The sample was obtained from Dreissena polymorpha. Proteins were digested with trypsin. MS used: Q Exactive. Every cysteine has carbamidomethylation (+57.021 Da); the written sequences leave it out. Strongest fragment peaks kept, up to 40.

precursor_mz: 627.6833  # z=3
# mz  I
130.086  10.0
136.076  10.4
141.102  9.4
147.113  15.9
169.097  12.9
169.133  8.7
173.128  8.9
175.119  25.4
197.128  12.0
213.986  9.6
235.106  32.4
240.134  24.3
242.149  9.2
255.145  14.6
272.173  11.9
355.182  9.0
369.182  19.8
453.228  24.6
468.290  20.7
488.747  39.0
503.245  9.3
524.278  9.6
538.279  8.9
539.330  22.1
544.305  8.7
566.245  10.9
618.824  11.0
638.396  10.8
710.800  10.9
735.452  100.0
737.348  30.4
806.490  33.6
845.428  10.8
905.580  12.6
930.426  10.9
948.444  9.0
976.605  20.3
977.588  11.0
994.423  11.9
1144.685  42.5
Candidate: KASSEPHPAAVAPVAPVPR
Estimated confidence: 99%
Also possible: none found
Mods: none
Formula: C84H137N25O24
Backbone bonds with an ion: 11 of 18
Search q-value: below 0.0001
Stretches of unproven order: K1-E5, P6-H7, P8-A9, P16-V17
Matched peaks:
735.452	y7
1144.685	y12
488.747	b10^2+
806.490	y8
175.119	y1
453.228	b9^2+
240.134	internal PAA
539.330	y5
468.290	y4
369.182	b7^2+
255.145	y2-NH3
169.097	internal PA
197.128	internal PV
272.173	y2
638.396	y6
141.102	internal PA-CO
503.245	b5
242.149	internal AAV
538.279	b11^2+
169.133	internal PV-CO